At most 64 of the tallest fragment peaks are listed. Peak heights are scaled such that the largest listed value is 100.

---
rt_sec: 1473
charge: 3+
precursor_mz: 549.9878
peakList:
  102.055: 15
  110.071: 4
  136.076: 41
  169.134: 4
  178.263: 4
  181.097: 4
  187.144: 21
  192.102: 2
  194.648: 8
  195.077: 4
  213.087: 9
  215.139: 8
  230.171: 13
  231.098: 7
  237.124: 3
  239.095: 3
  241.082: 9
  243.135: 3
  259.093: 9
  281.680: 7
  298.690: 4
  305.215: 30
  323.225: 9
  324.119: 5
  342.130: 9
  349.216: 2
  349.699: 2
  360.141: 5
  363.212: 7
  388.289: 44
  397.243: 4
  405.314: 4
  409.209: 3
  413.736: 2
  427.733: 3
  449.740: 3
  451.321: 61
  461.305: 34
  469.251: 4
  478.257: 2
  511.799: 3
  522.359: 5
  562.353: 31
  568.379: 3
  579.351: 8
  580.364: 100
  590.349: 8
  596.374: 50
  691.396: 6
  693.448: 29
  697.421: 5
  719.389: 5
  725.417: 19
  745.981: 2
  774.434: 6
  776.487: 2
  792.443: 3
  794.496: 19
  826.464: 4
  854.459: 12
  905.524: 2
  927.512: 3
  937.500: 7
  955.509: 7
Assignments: 451.321 = y1 +K[+304.2071] | 580.364 = y2 +E | 693.448 = y3 +I | 794.496 = y4 +T | 596.374 = b2 +YK[+304.2071] | 298.690 = b2++ | 725.417 = b3 +E | 363.212 = b3++ | 854.459 = b4 +E | 427.733 = b4++ | 955.509 = b5 +T | 478.257 = b5++ | 562.353 = y2-H2O | 281.680 = y2-H2O++ | 776.487 = y4-H2O | 905.524 = y5-H2O | 579.351 = b2-NH3 | 937.500 = b5-H2O | 469.251 = b5-H2O++ | 568.379 = a2 | 697.421 = a3 | 826.464 = a4 | 927.512 = a5 | 187.144 = internal-TI-CO | 213.087 = internal-ET-H2O | 215.139 = internal-TI | 231.098 = internal-ET | 241.082 = internal-EE-H2O | 243.135 = internal-IE | 259.093 = internal-EE | 342.130 = internal-EET-H2O | 360.141 = internal-EET | 691.396 = internal-K[+304.2071]EE | 792.443 = internal-K[+304.2071]EET | 102.055 = imm E | 136.076 = imm Y | 305.215 = tag ion
Best match: YK[+304.2071]EETIEK[+304.2071] 99%
Modified residues: a TMTpro tag on K2 and a TMTpro tag on K8
Chemical formula: C62[13C]14H124N12[15N]4O23
Monoisotopic mass: 1646.9376 Da
Error: +2.4 ppm
Bond coverage: 6 of 7
Precursor neutral mass: 1646.942 Da
Stretches of unproven order: Y1-K2

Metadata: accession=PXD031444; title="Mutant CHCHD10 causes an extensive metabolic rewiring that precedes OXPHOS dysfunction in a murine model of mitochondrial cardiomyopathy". Sample: Mus musculus. Conditions of this sample: material: heart. Proteolysis was carried out with trypsin. Instrument: Orbitrap Fusion Lumos (fragmentation by HCD).